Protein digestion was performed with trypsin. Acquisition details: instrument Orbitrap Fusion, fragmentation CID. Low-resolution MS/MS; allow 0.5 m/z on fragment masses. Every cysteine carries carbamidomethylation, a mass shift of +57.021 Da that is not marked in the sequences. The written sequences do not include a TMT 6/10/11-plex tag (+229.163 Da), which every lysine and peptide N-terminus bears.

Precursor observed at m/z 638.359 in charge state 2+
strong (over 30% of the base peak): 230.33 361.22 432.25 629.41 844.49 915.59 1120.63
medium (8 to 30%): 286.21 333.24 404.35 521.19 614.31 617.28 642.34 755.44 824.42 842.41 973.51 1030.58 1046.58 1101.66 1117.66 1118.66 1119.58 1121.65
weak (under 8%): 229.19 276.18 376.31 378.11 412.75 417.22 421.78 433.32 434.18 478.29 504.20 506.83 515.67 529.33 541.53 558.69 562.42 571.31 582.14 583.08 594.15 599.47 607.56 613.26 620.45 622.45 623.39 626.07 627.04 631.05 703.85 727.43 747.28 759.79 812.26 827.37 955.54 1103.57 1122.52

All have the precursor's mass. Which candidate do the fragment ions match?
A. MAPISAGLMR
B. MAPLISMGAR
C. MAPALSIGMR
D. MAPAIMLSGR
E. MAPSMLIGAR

B (MAPLISMGAR).

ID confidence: 99%
Ions assigned: y(8) = 844.49, y(9) = 915.59, b(2) = 432.25, b(1) = 361.22, p-H2O 2+ = 629.41, b(5) = 755.44, b(6) = 842.41, a(1) = 333.24, b(9) = 1101.66, b(4) = 642.34, a(2) = 404.35, b(8) = 1030.58, y(6)-NH3 = 617.28, b(6)-H2O = 824.42, y(5) = 521.19, b(7) = 973.51, a(4) = 614.31, y(3)-NH3 = 286.21, y(4)-NH3 = 417.22, y(5)-NH3 = 504.20, b(7)-H2O = 955.54, b(3) = 529.33, y(2)-NH3 = 229.19, b(2) isotope = 433.32, y(4) = 434.18, y(8)-NH3 = 827.37